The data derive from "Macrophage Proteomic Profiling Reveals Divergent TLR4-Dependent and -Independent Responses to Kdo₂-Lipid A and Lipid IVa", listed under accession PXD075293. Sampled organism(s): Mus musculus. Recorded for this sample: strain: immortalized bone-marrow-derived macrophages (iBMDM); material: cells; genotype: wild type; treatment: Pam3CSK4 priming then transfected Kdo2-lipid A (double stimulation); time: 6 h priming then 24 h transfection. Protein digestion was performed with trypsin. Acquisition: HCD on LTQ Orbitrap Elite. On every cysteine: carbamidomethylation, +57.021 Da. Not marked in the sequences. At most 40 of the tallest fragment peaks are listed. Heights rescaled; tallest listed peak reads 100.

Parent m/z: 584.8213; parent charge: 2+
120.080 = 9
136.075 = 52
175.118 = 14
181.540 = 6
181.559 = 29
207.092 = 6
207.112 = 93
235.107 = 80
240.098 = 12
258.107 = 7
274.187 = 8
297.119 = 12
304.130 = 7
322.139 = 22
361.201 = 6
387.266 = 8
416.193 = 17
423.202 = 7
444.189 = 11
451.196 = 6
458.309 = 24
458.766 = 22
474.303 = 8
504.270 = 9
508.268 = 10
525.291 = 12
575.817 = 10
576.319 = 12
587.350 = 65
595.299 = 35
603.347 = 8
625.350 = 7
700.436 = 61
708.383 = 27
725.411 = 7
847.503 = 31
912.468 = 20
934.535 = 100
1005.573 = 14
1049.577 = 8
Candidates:
* YASFLEALVR - very high
Formula: C55H85N13O15; Theoretical neutral mass: 1167.6288 Da; Mass error: -0.7 ppm; Explained intensity: 70%; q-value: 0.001
Peak annotations:
175.118: y1
274.187: y2
458.309: y4
587.350: y5
700.436: y6
847.503: y7
934.535: y8
1005.573: y9
235.107: b2
322.139: b3
458.766: y8-H2O 2+
304.130: b3-H2O
451.196: b4-H2O
207.112: a2
575.817: p-H2O 2+
120.080: F immonium
136.075: Y immonium
576.319: p-H2O 2+ isotope